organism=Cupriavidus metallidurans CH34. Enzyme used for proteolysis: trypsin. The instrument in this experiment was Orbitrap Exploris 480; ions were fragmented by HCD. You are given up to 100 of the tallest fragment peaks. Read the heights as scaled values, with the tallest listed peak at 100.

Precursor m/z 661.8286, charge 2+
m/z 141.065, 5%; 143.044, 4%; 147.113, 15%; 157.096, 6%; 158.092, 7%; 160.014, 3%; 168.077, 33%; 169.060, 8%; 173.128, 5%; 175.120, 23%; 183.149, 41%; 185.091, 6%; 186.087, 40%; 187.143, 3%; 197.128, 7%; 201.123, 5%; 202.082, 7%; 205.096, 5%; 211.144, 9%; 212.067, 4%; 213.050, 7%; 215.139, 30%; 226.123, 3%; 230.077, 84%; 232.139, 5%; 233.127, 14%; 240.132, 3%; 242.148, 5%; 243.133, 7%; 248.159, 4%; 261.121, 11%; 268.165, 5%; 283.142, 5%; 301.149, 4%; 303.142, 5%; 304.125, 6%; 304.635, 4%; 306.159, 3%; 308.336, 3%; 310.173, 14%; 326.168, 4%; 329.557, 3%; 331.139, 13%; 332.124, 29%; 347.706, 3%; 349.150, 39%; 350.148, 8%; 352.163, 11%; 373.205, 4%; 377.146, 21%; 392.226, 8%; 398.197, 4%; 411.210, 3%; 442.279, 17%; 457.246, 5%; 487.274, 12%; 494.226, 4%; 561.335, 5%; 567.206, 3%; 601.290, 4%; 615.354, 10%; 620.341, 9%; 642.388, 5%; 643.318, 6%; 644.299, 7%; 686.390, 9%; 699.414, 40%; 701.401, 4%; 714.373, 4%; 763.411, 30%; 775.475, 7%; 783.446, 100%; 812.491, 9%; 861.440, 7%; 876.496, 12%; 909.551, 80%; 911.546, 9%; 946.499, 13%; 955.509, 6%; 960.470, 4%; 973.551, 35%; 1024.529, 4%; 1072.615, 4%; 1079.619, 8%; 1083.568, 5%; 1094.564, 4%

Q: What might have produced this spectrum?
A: DNFYPAGLAQAR - confident, 99%

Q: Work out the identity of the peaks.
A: [(158.09, "y1-NH3"), (175.12, "y1"), (202.08, "a2"), (212.07, "b2-H2O"), (213.05, "b2-NH3"), (230.08, "b2"), (242.15, "internal AGL"), (349.15, "a3"), (377.15, "b3"), (392.23, "y8++"), (615.35, "y6"), (686.39, "y7"), (783.45, "y8"), (946.50, "y9")]